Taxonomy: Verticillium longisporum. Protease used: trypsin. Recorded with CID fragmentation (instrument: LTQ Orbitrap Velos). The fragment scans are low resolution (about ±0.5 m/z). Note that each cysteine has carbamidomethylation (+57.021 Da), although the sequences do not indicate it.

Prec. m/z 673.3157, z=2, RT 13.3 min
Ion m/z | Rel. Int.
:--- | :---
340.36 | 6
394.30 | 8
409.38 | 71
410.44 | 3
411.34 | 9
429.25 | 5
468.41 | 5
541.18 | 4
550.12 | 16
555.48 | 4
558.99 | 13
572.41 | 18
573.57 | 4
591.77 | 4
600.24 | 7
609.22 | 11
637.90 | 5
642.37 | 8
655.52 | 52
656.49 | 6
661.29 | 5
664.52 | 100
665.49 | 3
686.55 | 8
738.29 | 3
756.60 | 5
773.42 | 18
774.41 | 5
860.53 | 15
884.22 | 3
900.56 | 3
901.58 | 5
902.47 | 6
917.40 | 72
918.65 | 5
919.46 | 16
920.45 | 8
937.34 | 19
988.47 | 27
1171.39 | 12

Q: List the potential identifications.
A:
1. AGTQAGSSNYPHR, probability 99%

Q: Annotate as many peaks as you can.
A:
m/z 340.36: b4-H2O
m/z 409.38: y3
m/z 410.44: y3 M+1
m/z 411.34: b5-H2O
m/z 429.25: b5
m/z 468.41: b6-H2O
m/z 558.99: y10++
m/z 572.41: y4
m/z 573.57: y4 M+1
m/z 609.22: y11++
m/z 637.90: y12++
m/z 642.37: b8-H2O
m/z 664.52: precursor-H2O++
m/z 686.55: y5
m/z 773.42: y6
m/z 860.53: y7
m/z 900.56: y8-NH3
m/z 917.40: y8
m/z 919.46: b10-H2O
m/z 937.34: b10
m/z 988.47: y9
m/z 1171.39: b12

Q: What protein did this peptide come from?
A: Protein HIR (BN1708_001854, A0A0G4KCQ2), residues 59 to 71; it is shared, with other genes numbering 5.

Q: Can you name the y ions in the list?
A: y3, y4, y5, y6, y7, y8, y9, y10, y11 and y12.

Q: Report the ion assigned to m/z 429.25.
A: m/z 429.25: b5, the first 5 residues (AGTQA), charge 1+.